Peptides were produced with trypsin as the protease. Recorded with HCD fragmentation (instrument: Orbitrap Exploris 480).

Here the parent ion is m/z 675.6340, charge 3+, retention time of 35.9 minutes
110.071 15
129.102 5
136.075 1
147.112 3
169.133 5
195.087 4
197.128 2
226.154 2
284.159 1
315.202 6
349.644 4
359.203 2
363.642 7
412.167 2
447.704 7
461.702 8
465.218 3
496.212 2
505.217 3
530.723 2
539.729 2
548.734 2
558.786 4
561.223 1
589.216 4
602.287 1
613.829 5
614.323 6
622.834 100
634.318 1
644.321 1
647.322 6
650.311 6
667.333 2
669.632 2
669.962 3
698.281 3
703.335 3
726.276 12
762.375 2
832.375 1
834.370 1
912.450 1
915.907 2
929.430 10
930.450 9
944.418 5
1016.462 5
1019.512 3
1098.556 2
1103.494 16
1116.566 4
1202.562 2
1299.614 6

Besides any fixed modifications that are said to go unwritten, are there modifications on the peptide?
Yes. Modification(s): carbamidomethylation on C5.

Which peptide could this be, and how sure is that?
HGYAC(cam)HPVSSPETNESPR - 99%

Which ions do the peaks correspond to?
110.07 imm H; 136.08 imm Y; 169.13 internal-PV-CO; 195.09 b_2; 197.13 internal-PV; 284.16 internal-PVS; 359.20 y_3; 363.64 b_6^2+; 412.17 b_7^2+; 461.70 b_8^2+; 465.22 y_8^2+; 496.21 b_9-H2O^2+; 505.22 b_9^2+; 539.73 b_10-H2O^2+; 548.73 b_10^2+; 561.22 a_5; 589.22 b_5; 602.29 y_5; 650.31 y_12^2+; 669.63 p-H2O^3+; 669.96 p-NH3^3+; 698.28 a_6; 703.34 y_6; 726.28 b_6; 832.38 y_7; 834.37 y_15^2+; 915.91 y_16^2+; 929.43 y_8; 944.42 y_17^2+; 1016.46 y_9; 1103.49 y_10; 1202.56 y_11; 1299.61 y_12

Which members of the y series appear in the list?
y3, y5, y6, y7, y8, y9, y10, y11, y12, y15, y16 and y17.